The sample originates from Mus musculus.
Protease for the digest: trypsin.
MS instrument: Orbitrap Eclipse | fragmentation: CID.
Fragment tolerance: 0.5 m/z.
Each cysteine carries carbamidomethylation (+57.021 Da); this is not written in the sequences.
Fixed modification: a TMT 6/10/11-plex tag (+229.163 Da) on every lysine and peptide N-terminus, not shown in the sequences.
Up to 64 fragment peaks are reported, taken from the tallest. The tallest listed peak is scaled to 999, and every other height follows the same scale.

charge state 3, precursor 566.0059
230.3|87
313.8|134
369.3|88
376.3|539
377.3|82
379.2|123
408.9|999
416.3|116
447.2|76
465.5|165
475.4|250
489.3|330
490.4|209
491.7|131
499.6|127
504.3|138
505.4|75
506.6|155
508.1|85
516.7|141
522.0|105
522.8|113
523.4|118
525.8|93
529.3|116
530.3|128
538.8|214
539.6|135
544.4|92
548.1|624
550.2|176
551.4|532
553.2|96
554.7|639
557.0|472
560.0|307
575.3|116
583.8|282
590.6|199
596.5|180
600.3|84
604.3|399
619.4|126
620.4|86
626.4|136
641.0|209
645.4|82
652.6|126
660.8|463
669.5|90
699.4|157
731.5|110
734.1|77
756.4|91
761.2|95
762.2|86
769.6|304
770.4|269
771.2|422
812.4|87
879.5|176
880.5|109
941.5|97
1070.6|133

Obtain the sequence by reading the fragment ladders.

At charge 3+, a precursor m/z of 566.0059 gives a neutral mass of 1694.996 Da.

The y series is read from the C-terminus and starts from water plus a proton (19.018):
y1 376.3: +357.3 = K(+229.16)
y2 489.3: +113.0 = L/I
y3 626.4: +137.1 = H
MH+ exceeds the last y ion by 1069.6, corresponding to a stretch of undetermined residues

b ladder (N-terminus first), start = proton (1.007):
b? 529.3: +528.3 = a gap that fits L/I + W, after taking off the terminal +229.16 (order open)
b? 600.3: +71.0 = A
b? 699.4: +99.1 = V
b? 812.4: +113.0 = L/I
b? 941.5: +129.1 = E
b? 1070.6: +129.1 = E
Taking water and the last b ion from MH+ leaves 607.4 = a stretch of undetermined residues

Result: {528.3}AVLEEHLK, incomplete where a mass is shown. L is written for L/I.

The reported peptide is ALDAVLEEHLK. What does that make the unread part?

528.3 = [TMT6plex]-ALD (calculated 528.311)
Its calculated mass is 1694.997 Da, and the precursor gives 1694.996.

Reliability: 98%
Explained peaks:
376.3,y_1
489.3,y_2
626.4,y_3
313.8,y_3++
499.6,y_6++
529.3,b_3
600.3,b_4
699.4,b_5
812.4,b_6
941.5,b_7
1070.6,b_8
604.3,b_9++
660.8,b_10++
560.0,precursor-H2O+++
377.3,y_1 isotope